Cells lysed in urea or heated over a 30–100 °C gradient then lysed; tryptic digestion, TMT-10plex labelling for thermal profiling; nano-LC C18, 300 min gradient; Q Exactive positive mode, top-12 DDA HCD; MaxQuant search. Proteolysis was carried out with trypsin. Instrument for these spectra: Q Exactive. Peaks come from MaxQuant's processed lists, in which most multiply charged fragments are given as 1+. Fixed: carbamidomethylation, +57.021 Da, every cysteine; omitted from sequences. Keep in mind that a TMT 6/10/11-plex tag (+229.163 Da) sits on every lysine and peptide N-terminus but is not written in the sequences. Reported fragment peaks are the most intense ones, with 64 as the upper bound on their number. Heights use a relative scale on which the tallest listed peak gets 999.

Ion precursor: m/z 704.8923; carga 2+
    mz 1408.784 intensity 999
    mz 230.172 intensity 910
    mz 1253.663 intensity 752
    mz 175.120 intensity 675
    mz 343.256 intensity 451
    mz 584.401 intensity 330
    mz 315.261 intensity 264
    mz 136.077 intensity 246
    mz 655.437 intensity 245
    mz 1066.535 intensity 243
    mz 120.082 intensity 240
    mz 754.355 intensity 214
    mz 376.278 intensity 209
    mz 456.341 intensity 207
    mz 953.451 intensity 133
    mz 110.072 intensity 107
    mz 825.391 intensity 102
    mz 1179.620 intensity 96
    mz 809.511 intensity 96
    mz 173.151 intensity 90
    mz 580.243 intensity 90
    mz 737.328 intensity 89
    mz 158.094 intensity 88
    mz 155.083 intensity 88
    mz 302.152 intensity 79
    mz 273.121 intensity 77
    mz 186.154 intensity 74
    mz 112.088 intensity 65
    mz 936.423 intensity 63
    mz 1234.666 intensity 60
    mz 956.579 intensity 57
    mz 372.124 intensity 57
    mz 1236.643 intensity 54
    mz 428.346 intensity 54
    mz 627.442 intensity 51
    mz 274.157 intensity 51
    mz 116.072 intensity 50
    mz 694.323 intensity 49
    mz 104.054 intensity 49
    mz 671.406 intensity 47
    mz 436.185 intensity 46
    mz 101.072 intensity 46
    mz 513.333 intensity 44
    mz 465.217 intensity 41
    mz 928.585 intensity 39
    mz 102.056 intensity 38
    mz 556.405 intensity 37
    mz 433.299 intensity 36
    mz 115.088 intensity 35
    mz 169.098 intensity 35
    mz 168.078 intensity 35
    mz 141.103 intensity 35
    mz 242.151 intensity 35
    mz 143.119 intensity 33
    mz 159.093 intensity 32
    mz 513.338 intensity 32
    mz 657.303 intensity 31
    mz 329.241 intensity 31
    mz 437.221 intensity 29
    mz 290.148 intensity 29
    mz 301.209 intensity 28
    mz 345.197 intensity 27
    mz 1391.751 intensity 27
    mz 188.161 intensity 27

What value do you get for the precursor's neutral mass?
The calculation (m/z − 1.00728) × 2 returns 1407.770 Da.

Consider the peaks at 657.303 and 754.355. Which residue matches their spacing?
They sit 97.052 apart, and that matches proline (P) (residue mass 97.053).

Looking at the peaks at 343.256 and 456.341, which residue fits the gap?
The gap comes to 113.085. The residue that fits is leucine or isoleucine (L/I), residue mass 113.084.

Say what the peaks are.
175.120 [y1]; 290.148 [y2]; 657.303 [y5]; 754.355 [y6]; 825.391 [y7]; 953.451 [y8]; 1066.535 [y9]; 343.256 [b1]; 456.341 [b2]; 584.401 [b3]; 655.437 [b4]; 809.511 [b6]; 956.579 [b7]; 1234.666 [b9]; 158.094 [y1-17]; 273.121 [y2-17]; 436.185 [y3-17]; 737.328 [y6-17]; 936.423 [y8-17]; 315.261 [a1]; 428.346 [a2]; 556.405 [a3]; 627.442 [a4]; 928.585 [a7]; 1408.784 [prec]; 141.103 [internal AP-28]; 155.083 [internal PG]; 169.098 [internal AP]; 242.151 [internal IQ]; 302.152 [internal PGF]; 465.217 [internal PGFY]; 580.243 [internal PGFYD]; 101.072 [imm(Q)]; 112.088 [imm(R-17)]; 120.082 [imm(F)]; 136.077 [imm(Y)]; 230.172 [tag ion]

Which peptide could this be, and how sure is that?
LIQAPGFYDR
ID confidence: 99%
Alternative assignments: nothing close

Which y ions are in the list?
y1, y2, y5, y6, y7, y8 and y9.

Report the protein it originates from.
Glutamate-1-semialdehyde 2,1-aminomutase (hemL, Q0KDN9), residues 319 to 328.

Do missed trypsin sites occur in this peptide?
Count: 0.

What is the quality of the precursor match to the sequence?
The mass error is -0.9 ppm, as the calculated m/z is 704.8929.